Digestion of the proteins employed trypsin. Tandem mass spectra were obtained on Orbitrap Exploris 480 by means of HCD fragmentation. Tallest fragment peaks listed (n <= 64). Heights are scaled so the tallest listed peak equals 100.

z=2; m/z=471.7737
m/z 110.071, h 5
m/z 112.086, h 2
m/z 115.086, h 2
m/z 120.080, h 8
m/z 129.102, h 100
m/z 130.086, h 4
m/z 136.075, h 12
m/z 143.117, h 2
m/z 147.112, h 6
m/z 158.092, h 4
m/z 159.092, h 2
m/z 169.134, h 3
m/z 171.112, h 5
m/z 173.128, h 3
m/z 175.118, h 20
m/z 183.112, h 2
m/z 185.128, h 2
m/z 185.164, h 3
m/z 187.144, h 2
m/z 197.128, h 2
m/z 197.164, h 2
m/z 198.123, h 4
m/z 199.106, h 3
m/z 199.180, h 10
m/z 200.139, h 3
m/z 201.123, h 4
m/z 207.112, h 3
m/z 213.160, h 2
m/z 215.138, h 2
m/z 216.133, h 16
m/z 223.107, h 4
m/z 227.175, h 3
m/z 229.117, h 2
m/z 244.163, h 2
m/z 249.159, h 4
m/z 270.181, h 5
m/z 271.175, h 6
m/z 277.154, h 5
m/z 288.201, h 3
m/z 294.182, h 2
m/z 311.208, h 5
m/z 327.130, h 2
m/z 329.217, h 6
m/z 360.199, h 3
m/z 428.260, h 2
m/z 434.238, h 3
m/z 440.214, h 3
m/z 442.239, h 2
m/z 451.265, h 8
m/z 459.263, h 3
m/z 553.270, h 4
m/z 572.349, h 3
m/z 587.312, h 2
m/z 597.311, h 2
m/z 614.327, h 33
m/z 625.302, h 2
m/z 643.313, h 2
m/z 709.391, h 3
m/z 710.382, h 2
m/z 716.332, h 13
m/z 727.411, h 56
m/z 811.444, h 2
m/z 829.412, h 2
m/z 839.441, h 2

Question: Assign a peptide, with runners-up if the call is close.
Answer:
* SKLYYLR, 99%

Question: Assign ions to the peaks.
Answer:
y1+ 175.118
y2+ 288.201
y3+ 451.265
y4+ 614.327
y5+ 727.411
y6++ 428.260
b2+ 216.133
b3+ 329.217
y1-NH3+ 158.092
y2-NH3+ 271.175
y3-NH3+ 434.238
y5-NH3+ 710.382
b2-H2O+ 198.123
b2-NH3+ 199.106
b3-H2O+ 311.208
LY-CO internal 249.159
LY internal 277.154
YY internal 327.130
LYY internal 440.214
imm(R-NH3) 112.086
imm(Y) 136.075

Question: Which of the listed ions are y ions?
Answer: y1, y2, y3, y4, y5 and y6.

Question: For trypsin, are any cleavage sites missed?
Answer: Number missed: 1, directly after K2.

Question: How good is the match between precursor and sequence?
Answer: Compared with the calculated m/z (471.7740), the error amounts to -0.6 ppm.